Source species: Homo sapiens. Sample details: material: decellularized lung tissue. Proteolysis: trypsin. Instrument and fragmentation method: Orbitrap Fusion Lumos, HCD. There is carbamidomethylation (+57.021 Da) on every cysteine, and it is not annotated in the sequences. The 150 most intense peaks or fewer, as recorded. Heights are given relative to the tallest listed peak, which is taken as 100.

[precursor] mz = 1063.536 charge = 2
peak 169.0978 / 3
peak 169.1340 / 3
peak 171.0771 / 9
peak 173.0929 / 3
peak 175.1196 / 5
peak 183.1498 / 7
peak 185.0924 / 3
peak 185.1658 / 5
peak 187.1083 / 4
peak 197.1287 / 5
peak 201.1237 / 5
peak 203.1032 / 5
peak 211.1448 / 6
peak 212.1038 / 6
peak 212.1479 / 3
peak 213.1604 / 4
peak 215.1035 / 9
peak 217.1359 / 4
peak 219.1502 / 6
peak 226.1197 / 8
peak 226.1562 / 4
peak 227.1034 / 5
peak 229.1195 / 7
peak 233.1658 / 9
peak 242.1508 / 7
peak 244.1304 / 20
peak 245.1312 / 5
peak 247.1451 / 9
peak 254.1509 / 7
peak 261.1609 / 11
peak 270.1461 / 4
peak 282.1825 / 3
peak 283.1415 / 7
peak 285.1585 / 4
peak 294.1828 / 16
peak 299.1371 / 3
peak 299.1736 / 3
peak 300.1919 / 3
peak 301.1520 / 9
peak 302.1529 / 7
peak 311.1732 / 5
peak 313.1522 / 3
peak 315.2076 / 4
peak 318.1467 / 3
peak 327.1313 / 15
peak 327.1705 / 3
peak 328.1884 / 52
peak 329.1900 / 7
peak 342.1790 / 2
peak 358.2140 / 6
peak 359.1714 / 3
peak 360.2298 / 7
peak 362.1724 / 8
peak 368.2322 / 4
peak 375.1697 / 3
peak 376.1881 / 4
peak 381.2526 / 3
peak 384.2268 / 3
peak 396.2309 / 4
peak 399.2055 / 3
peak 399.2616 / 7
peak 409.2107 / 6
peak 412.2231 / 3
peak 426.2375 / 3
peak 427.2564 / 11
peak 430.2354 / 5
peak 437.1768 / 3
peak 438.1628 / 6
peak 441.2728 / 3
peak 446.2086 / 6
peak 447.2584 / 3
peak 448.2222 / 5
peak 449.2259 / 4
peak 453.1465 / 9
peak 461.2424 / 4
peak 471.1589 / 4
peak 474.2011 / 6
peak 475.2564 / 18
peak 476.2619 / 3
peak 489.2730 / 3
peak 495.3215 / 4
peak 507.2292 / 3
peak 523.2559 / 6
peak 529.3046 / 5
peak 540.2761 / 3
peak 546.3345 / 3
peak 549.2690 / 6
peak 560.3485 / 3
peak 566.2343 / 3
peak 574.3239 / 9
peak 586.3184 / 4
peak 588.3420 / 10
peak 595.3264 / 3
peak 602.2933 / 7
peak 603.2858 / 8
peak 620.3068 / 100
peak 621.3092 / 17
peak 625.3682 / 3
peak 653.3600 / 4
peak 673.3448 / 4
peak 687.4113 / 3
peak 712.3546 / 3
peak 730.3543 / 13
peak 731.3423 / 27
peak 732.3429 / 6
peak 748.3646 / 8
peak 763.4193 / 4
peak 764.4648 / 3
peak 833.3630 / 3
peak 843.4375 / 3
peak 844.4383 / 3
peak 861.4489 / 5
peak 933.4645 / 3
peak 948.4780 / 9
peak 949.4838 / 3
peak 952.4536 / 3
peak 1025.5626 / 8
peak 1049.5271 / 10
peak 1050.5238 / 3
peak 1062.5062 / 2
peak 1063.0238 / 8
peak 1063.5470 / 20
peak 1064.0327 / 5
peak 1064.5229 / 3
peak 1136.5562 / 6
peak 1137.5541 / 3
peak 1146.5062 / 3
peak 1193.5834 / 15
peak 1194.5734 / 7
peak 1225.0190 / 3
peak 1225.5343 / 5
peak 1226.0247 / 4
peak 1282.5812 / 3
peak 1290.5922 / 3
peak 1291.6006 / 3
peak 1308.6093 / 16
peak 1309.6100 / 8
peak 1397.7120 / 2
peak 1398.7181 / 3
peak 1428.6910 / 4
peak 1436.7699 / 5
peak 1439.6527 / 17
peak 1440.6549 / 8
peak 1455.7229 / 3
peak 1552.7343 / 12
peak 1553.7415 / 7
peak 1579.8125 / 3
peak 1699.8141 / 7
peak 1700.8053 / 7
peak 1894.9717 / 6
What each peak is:
- y2, 294.1828
- y3, 409.2107
- y4, 523.2559
- y5, 620.3068
- y6, 748.3646
- y7, 861.4489
- y8, 948.4780
- y9, 1049.5271
- y10, 1136.5562
- y11, 1193.5834
- y12, 1308.6093
- y13, 1439.6527
- y14, 1552.7343
- y15, 1699.8141
- b2, 215.1035
- b3, 328.1884
- b4, 427.2564
- b5, 574.3239
- b6, 687.4113
- y5-H2O, 602.2933
- y5-NH3, 603.2858
- y6-H2O, 730.3543
- y6-NH3, 731.3423
- y7-H2O, 843.4375
- y12-H2O, 1290.5922
- a2, 187.1083
- a3, 300.1919
- a4, 399.2616
- a5, 546.3345
- internal LV-CO, 185.1658
- internal SI, 201.1237
- internal PN, 212.1038
- internal LV, 213.1604
- internal LM-CO, 217.1359
- internal VF-CO, 219.1502
- internal QP, 226.1197
- internal DL, 229.1195
- internal FL-CO, 233.1658
- internal IQ, 242.1508
- internal LM, 245.1312
- internal VF, 247.1451
- internal FL, 261.1609
- internal PND, 327.1313
- internal LVF, 360.2298
- internal SIQP, 426.2375
- internal PNDF, 474.2011
- internal DLVF, 475.2564
- internal FLMD, 507.2292
- b3 13C, 329.1900
- internal DLVF 13C, 476.2619
- y5 13C, 621.3092
- y6-NH3 13C, 732.3429
- y7-H2O 13C, 844.4383
- y8 13C, 949.4838
- y9 13C, 1050.5238
- y10 13C, 1137.5541
- y12-H2O 13C, 1291.6006
- y12 13C, 1309.6100
- y13 13C, 1440.6549
- y14 13C, 1553.7415
- y15 13C, 1700.8053
Top hit: VDLVFLMDGSTSIQPNDFK
How sure: almost certain, 99%
Mods: none | Chemical formula: C95H148N22O31S | Matched intensity: 60% | Bonds covered: 16 of 18 | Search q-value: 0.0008 | Taxon: Homo sapiens | Precursor neutral mass: 2125.057 Da | Residues whose order the peaks leave open: V1-D2, F18-K19